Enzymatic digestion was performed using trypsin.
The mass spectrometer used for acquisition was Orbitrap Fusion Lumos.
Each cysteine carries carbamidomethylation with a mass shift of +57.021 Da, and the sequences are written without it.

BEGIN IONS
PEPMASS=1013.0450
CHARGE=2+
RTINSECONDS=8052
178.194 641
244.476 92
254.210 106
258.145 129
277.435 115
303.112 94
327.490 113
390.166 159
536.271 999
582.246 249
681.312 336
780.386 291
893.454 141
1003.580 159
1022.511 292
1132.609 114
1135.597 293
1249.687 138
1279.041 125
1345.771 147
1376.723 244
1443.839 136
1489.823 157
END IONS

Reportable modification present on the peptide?
No modifications to list.

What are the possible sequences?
{"NMGAHAVVLELLQIPYEK": 0.99}

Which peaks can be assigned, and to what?
y2-H2O+ at 258.145, b3+ at 303.112, int. PYE at 390.166, y4+ at 536.271, b6+ at 582.246, b7+ at 681.312, b8+ at 780.386, b9+ at 893.454, y8+ at 1003.580, b10+ at 1022.511, y9+ at 1132.609, b11+ at 1135.597, b13+ at 1376.723, y12+ at 1443.839, b14+ at 1489.823

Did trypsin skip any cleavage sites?
It has none.

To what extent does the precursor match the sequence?
Expected m/z 1013.0455; deviation -0.5 ppm.

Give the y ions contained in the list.
y4, y8, y9 and y12.